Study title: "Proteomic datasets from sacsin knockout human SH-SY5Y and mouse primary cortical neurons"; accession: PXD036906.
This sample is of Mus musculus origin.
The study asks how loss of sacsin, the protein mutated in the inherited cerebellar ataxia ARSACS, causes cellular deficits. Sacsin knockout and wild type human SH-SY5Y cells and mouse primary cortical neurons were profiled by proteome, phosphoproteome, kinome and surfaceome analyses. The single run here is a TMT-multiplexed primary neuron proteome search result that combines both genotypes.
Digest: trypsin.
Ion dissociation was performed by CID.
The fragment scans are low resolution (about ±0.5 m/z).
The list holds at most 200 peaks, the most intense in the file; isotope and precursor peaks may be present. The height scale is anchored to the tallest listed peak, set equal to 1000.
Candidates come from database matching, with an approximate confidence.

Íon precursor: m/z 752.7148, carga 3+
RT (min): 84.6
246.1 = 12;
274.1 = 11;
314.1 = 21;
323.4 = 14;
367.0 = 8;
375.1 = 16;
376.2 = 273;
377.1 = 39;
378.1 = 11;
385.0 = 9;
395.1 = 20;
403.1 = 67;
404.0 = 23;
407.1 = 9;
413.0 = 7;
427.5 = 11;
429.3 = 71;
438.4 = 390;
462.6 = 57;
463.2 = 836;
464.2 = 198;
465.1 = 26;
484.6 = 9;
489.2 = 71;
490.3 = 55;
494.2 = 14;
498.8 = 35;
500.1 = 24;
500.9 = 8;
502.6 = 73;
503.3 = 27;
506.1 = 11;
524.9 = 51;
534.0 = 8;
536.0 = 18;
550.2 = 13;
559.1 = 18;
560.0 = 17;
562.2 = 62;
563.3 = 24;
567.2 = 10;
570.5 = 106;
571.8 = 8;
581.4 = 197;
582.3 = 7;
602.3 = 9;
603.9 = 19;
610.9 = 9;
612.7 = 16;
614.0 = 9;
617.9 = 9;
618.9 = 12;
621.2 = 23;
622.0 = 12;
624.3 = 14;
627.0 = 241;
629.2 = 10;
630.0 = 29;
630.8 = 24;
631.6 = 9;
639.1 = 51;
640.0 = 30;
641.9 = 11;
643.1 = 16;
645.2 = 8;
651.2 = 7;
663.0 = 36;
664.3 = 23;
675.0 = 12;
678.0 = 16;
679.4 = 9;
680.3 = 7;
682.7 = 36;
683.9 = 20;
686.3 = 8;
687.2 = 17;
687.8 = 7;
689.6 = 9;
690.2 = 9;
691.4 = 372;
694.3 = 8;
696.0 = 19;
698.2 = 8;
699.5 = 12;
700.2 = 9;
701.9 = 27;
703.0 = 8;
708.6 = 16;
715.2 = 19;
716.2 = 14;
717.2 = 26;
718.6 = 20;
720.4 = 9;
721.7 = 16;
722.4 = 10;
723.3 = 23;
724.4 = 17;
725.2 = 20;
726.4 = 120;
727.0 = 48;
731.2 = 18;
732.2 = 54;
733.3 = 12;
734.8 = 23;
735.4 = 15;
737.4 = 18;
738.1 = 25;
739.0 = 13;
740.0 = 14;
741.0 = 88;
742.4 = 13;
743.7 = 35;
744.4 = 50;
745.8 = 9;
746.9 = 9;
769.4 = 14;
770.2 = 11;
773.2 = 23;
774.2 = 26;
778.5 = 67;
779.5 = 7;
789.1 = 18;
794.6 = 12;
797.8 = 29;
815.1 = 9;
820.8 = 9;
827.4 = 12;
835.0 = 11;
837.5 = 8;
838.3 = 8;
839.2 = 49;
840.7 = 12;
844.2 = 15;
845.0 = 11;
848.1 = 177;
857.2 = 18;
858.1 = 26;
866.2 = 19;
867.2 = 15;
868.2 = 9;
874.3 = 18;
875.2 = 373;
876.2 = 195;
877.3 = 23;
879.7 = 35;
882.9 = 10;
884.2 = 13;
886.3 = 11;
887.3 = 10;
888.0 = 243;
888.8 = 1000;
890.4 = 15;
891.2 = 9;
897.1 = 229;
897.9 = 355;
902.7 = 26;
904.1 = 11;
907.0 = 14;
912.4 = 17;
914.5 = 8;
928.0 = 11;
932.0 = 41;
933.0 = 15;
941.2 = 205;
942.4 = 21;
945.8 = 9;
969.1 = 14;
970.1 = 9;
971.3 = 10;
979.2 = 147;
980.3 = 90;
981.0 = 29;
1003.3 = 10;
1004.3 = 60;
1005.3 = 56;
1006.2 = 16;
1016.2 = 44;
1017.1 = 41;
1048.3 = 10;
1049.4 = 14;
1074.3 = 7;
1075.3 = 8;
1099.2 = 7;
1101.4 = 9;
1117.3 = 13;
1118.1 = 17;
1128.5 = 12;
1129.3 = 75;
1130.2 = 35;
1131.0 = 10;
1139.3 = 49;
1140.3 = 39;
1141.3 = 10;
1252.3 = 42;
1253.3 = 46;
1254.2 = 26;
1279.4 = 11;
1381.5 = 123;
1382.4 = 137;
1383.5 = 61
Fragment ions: 376.2: y1 | 377.1: y1 13C | 438.4: y6++ | 463.2: y2 | 464.2: y2 13C | 502.6: y7++ | 562.2: y3 | 563.3: y3 13C | 570.5: b7++ | 621.2: b3 | 622.0: b3 13C | 627.0: b8++ | 691.4: b9++ | 848.1: b12++ or b5-H2O | 875.2: y6 | 876.2: y6 13C | 897.9: b13++ | 941.2: b14++ | 979.2: b6 | 980.3: b6 13C | 1004.3: y7 | 1139.3: b7 | 1140.3: b7 13C | 1252.3: b8 | 1381.5: b9
Proposed sequence: [TMT6plex]-EDFMNIC[Carbamidomethyl]IEPDTVSK[TMT6plex]
Confidence in the match: secure
Molecular formula: C92[13C]8H160N20[15N]2O32S2; Theoretical neutral mass: 2255.1220 Da; Intensity explained: 46%; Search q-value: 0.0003; Protein: Acylglycerol kinase, mitochondrial (Agk, Q9ESW4); Protein positions: 327-341; Protein's organism: Mus musculus